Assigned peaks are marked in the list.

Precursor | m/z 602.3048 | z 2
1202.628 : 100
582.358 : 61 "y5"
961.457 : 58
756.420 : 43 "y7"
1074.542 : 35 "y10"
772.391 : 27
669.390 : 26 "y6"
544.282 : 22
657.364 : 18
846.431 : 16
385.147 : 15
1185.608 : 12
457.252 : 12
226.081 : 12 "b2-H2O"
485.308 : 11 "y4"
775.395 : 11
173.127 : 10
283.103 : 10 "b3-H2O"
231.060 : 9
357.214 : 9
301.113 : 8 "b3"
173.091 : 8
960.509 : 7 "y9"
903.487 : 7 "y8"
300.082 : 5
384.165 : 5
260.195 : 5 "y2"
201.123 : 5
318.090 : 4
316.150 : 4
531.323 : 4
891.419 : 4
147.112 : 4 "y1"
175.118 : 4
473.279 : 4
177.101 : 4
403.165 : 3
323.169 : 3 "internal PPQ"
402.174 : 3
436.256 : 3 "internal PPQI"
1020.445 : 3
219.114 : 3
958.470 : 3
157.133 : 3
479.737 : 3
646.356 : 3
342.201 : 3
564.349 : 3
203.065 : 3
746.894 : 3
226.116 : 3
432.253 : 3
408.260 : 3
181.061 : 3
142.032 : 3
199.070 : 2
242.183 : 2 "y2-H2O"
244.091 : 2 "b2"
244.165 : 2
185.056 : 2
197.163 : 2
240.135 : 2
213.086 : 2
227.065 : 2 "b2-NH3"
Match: ENGFSSPPQIK - 99%
Mods: none | Molecular formula: C53H82N14O18 | Calculated monoisotopic mass: 1202.5932 Da | Bonds covered: 9 of 10 | Source protein: DNA topoisomerase 1 (TOP1, P11387) | Neutral mass: 1202.595 Da

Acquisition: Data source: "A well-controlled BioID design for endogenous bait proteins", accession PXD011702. Taxonomy: Homo sapiens. Conditions of this sample: strain: HCT116; material: cells; treatment: doxorubicin and biotin; dose: doxorubicin 1 µM; biotin 50 µM; time: 24 h; medium: McCoy's 5A with dialyzed FBS; extract: streptavidin enrichment of biotinylated proteins. The protease used was trypsin. Source instrument: Q Exactive. Fragment m/z values are singly charged equivalents where a charge could be assigned, and as recorded otherwise.